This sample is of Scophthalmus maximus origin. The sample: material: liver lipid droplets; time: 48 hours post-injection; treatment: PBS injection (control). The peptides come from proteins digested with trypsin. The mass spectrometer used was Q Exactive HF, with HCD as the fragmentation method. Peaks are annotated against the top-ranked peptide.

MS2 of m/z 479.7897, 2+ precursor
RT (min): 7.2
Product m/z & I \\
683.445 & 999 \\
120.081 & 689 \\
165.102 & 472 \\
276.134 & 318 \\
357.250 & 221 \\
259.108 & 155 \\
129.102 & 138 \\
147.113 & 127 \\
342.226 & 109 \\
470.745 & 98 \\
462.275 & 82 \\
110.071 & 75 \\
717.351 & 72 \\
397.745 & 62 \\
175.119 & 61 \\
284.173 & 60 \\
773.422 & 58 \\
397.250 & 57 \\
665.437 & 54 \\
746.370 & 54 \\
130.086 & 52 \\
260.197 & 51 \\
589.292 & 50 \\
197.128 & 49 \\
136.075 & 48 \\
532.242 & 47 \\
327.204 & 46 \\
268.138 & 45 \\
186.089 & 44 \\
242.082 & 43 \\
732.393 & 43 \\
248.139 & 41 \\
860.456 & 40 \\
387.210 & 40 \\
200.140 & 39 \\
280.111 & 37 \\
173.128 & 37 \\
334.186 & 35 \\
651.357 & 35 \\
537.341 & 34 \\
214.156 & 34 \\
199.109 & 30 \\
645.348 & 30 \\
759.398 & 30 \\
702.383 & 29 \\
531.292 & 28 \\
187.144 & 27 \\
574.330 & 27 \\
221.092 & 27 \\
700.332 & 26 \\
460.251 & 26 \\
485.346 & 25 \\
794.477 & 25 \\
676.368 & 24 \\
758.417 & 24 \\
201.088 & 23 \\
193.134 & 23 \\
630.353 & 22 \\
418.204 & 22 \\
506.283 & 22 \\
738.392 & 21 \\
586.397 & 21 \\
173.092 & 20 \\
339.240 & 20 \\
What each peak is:
147.11	y1
260.20	y2
357.25	y3
485.35	y4
586.40	y5
683.45	y6
342.23	y6++
276.13	b2
129.10	y1-H2O
130.09	y1-NH3
339.24	y3-H2O
665.44	y6-H2O
794.48	y7-NH3
397.25	y7-H2O++
397.75	y7-NH3++
259.11	b2-NH3
248.14	a2
199.11	int PT
327.20	int PTK
537.34	int PTKPI
120.08	immonium F
Peptide matches:
- FQPTKPIK, probability 99%
Modified residues: none | Theoretical neutral mass: 957.5648 Da | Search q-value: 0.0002 | Neutral mass: 957.565 Da